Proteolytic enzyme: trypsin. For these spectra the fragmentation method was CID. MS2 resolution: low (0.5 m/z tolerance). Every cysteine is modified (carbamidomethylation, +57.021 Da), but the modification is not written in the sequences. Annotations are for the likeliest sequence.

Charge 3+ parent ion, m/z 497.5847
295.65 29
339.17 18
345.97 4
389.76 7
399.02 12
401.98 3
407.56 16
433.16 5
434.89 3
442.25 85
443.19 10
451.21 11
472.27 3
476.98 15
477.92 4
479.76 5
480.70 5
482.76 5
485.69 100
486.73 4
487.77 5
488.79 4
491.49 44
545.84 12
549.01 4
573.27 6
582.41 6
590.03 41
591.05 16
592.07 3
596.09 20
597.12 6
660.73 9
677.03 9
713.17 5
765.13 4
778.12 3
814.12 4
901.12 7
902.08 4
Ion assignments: 295.65 y6++, 339.17 y7++, 345.97 y4, 389.76 y8++, 399.02 b7-H2O++ or b7-NH3++, 407.56 b7++, 442.25 b8-H2O++, 451.21 b8++, 491.49 precursor-H2O+++, 590.03 y6, 591.05 y6 13C, 677.03 y7 or y13++, 713.17 b6, 778.12 y8, 814.12 b7, 901.12 b8, 902.08 b8 13C
Possible identities:
1. HIDFSLTSPFGGGR: medium